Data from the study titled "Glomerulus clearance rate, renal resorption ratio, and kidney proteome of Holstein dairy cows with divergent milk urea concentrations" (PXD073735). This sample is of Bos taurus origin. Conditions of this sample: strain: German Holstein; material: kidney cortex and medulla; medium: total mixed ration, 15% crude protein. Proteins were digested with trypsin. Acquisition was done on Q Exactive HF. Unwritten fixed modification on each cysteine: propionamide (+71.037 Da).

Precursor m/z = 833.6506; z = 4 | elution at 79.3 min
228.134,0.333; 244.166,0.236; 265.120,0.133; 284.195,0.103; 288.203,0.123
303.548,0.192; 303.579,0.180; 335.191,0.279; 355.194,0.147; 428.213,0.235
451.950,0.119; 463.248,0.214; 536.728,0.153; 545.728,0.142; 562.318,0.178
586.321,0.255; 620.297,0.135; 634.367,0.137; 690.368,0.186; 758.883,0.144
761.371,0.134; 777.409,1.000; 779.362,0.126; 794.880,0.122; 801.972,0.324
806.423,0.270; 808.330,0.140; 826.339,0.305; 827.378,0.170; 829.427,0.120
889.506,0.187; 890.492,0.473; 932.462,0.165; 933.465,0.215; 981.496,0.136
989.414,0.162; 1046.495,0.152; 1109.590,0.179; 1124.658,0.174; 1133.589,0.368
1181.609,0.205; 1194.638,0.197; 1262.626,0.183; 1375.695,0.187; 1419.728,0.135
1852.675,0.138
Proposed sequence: EASHAGSWYTASGPQLNAQLEGWLSQVQSTK
Confidence: 90%
Modified residues: none
Source protein: Protein MEMO1 (MEMO1, Q2HJH7)
Residues: 9-39
Marked peaks: y3 = 335.191; y4 = 463.248; y5 = 562.318; y6 = 690.368; y7 = 777.409; y8 = 890.492; y10 = 1133.589; y11 = 1262.626; y12 = 1375.695; b8 = 826.339; b9 = 989.414; b10++ = 545.728; b8-H2O = 808.330; b10-H2O++ = 536.728; int LN = 228.134; int QLEG = 428.213